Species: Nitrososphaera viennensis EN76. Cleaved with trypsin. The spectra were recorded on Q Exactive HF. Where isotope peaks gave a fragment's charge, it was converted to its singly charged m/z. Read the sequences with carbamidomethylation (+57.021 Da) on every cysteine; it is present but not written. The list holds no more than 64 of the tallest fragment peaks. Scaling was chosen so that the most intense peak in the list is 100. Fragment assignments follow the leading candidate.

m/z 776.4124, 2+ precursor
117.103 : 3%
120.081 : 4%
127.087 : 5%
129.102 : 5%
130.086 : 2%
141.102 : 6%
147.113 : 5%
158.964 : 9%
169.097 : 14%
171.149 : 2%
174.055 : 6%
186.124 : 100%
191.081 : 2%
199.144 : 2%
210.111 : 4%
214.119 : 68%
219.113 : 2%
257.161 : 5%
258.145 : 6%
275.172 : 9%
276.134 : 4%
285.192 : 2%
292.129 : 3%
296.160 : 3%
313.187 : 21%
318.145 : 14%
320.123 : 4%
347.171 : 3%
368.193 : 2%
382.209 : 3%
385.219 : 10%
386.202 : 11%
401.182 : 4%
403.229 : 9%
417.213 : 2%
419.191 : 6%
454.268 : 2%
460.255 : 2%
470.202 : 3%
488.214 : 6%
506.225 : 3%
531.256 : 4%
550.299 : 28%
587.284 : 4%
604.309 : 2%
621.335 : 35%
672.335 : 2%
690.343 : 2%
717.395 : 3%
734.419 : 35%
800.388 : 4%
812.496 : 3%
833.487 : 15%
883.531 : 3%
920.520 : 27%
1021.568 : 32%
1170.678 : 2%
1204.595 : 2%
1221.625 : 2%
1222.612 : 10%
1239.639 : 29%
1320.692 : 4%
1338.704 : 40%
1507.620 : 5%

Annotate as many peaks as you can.
147.113 y1
275.172 y2
403.229 y3
550.299 y4
621.335 y5
734.419 y6
833.487 y7
920.520 y8
1021.568 y9
1239.639 y10
1338.704 y11
214.119 b2
313.187 b3
531.256 b4
129.102 y1-H2O
130.086 y1-NH3
257.161 y2-H2O
258.145 y2-NH3
385.219 y3-H2O
386.202 y3-NH3
604.309 y5-NH3
717.395 y6-NH3
1221.625 y10-H2O
1222.612 y10-NH3
1320.692 y11-H2O
296.160 b3-NH3
800.388 b7-H2O
186.124 a2
285.192 a3
171.149 int VV-CO
199.144 int VV
219.113 int AF
276.134 int FQ
292.129 int W[+31.9898]T-CO
318.145 int VW[+31.9898]
320.123 int W[+31.9898]T
347.171 int AFQ
401.182 int VW[+31.9898]T-H2O
417.213 int VVW[+31.9898]
419.191 int VW[+31.9898]T
460.255 int LAFQ
506.225 int VW[+31.9898]TS
120.081 imm(F)

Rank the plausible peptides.
NVVW[+31.9898]TSVLAFQQK (prob. 0.90)

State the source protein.
Putative streptogramin lyase (NVIE_003330, A0A060HCR5), residues 257 to 269.

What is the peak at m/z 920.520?
m/z 920.520 is due to y8, that is, the last 8 residues (SVLAFQQK), charge 1+.